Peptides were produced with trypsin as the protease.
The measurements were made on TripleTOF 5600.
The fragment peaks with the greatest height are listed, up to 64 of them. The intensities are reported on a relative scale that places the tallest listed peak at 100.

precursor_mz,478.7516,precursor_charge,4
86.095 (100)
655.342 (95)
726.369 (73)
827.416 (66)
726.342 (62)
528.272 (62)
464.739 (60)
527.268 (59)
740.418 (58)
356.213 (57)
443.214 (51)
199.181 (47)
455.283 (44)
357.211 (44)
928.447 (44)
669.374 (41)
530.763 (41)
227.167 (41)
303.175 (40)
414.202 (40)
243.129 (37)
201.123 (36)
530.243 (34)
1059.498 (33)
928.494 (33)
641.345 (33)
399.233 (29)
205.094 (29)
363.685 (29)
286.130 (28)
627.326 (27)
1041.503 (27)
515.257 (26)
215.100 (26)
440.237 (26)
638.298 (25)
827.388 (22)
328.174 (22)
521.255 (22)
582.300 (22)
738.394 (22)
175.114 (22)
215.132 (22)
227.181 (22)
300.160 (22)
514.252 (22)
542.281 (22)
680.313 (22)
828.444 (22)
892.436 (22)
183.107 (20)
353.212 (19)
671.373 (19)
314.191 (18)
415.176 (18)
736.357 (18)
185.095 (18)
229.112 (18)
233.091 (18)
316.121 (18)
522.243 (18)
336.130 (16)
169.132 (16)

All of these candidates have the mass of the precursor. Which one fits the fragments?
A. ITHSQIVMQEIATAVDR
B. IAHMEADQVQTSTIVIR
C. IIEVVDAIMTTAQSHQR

Answer: C
Per candidate, the matched b and y ions number 0 for A, 0 for B and 14 for C.

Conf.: 0.99
Ion assignments:
- Imm-L/I, 86.095
- a2, 199.181
- VD internal, 215.100
- y2, 303.175
- b3, 356.213
- y6^2+, 363.685
- y7^2+, 414.202
- y3, 440.237
- EVVD internal, 443.214
- b4, 455.283
- y8^2+, 464.739
- y9-H2O^2+, 521.255
- y4, 527.268
- y5-NH3, 638.298
- b6, 669.374
- y6, 726.369
- b7, 740.418
- y7, 827.416
- y8, 928.447
- y9-H2O, 1041.503
- y9, 1059.498